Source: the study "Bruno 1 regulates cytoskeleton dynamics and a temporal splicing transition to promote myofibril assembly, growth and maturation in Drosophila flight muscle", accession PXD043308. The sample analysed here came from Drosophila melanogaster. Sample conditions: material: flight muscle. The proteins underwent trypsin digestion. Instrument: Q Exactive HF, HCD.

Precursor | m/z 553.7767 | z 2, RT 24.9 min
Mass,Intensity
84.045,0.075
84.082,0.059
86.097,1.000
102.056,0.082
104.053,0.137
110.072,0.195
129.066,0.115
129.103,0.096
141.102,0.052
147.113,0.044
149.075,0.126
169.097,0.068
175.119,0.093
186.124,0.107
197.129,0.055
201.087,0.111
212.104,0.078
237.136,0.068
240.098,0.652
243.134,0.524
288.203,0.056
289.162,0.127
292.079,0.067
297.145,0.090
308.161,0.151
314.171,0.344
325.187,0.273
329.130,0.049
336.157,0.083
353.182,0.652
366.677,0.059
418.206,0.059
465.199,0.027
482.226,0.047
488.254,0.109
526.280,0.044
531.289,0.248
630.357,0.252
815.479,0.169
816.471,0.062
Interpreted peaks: y1 175.119, y2 289.162, y3 418.206, y4 531.289, y5 630.357, y6 815.479, y7^2 488.254, b2 292.079, E-H2O immonium 84.045, L/I immonium 86.097, E immonium 102.056, M immonium 104.053
Best hit: MC[Carbamidomethyl]K[Carbamidomethyl]VLENR 90%
PTMs: carbamidomethylation on C2 and carbamidomethylation on K3
Chemical formula: C44H79N15O14S2
Calculated monoisotopic mass: 1105.5372 Da
Precursor error: +1.5 ppm
From protein: Tropomyosin-2 (Tm2, P09491)
Residues whose order the peaks leave open: none